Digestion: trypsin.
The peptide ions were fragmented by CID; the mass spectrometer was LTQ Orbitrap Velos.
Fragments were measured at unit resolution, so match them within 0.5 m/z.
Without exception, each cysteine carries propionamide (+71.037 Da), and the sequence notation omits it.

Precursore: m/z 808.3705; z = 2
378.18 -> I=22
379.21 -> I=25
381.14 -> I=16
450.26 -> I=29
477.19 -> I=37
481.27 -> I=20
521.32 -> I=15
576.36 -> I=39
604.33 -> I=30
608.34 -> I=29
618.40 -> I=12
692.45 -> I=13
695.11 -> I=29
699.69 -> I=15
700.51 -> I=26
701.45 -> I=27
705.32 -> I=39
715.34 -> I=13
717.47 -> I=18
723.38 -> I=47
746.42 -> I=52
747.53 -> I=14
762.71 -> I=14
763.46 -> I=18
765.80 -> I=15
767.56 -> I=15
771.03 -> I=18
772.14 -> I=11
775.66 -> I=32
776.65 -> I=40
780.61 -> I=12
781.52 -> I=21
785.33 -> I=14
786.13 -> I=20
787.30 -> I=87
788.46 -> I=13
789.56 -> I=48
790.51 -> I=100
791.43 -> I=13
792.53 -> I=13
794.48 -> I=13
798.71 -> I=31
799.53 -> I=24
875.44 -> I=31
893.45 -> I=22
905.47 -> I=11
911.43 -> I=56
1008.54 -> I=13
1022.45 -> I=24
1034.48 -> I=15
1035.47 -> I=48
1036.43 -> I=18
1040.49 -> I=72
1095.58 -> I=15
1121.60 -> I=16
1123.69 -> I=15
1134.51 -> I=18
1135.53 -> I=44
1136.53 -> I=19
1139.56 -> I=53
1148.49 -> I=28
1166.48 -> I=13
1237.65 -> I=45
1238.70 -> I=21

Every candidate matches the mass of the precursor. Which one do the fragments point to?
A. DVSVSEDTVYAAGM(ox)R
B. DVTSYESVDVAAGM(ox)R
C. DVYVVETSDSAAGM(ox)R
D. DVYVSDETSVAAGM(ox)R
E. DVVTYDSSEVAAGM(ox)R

C. Matched ions (b and y): 8 for A, 8 for B, 18 for C, 11 for D and 8 for E.

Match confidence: firm, 99%
What each peak is:
m/z 378.18: b3
m/z 379.21: y3
m/z 450.26: y4
m/z 477.19: b4
m/z 521.32: y5
m/z 576.36: b5
m/z 608.34: y6
m/z 701.45: y13²⁺
m/z 705.32: b6
m/z 723.38: y7
m/z 875.44: b8-H2O
m/z 893.45: b8
m/z 911.43: y9
m/z 1008.54: b9
m/z 1022.45: y10-H2O
m/z 1040.49: y10
m/z 1095.58: b10
m/z 1139.56: y11
m/z 1148.49: b11-H2O
m/z 1166.48: b11
m/z 1237.65: b12